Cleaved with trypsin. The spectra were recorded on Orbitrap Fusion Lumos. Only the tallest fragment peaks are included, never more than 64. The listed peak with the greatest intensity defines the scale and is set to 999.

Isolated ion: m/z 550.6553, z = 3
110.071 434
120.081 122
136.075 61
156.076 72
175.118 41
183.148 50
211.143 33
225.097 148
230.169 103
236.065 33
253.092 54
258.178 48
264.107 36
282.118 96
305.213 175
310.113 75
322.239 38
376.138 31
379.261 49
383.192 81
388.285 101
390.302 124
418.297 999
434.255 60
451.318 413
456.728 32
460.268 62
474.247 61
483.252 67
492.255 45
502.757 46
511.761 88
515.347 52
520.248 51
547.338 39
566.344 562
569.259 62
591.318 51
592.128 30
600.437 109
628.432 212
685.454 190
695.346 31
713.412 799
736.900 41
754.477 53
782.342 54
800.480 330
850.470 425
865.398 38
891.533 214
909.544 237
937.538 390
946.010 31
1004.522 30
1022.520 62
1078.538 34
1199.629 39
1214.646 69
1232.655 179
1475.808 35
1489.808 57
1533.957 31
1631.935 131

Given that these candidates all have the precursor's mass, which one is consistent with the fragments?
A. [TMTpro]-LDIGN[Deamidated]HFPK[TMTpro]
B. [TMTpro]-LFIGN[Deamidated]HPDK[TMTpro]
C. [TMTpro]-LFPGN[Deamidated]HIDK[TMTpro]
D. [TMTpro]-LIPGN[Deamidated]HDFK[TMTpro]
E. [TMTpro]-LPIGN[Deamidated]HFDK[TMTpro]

Option E.

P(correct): 0.99
Fragment annotation:
mz,ion
451.318,y1
566.344,y2
713.412,y3
850.470,y4
483.252,y5^2
1022.520,y6
511.761,y6^2
1232.655,y8
418.297,b1
515.347,b2
628.432,b3
685.454,b4
800.480,b5
937.538,b6
1199.629,b8
474.247,y5-H2O^2
502.757,y6-H2O^2
1214.646,y8-H2O
460.268,b6-H2O^2
591.318,b8-H2O^2
390.302,a1
600.437,a3
909.544,a6
183.148,internal PI-CO
211.143,internal PI
225.097,internal N[Deamidated]H-CO
253.092,internal N[Deamidated]H
310.113,internal GN[Deamidated]H
383.192,internal PIGN[Deamidated]
520.248,internal PIGN[Deamidated]H
110.071,immonium H
120.081,immonium F
305.213,intact tag